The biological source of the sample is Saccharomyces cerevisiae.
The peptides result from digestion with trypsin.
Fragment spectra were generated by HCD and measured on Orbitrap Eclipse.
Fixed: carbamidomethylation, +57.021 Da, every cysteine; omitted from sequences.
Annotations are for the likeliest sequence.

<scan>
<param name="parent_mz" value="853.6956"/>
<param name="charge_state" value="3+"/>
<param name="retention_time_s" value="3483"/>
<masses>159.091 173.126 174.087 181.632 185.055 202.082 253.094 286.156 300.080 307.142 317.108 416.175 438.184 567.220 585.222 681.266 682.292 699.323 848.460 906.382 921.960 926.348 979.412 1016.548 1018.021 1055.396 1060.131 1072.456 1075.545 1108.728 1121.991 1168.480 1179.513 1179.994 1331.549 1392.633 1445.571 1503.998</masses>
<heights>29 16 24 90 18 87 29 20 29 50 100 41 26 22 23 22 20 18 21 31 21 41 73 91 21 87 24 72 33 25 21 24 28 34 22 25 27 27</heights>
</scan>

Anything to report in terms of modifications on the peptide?
No, there is none to report.

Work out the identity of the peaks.
317.108 = b3; 202.082 = b2; 1055.396 = y8; 979.412 = y15^2; 1072.456 = y16^2; 307.142 = y2; 926.348 = y7; 416.175 = b4; 253.094 = internal DH; 300.080 = b3-NH3; 159.091 = imm W; 1179.513 = y18^2; 1445.571 = y11; 438.184 = y3; 1168.480 = y9; 174.087 = a2; 585.222 = b5-NH3; 1331.549 = y10; 567.220 = y4; 681.266 = y5; 1121.991 = y17^2; 286.156 = internal VW; 185.055 = b2-NH3

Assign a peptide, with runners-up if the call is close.
NSDVWFLDHNYIENMNEMCK (very high, 99%)

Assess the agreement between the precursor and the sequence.
Computed m/z 853.6961, giving -0.6 ppm error.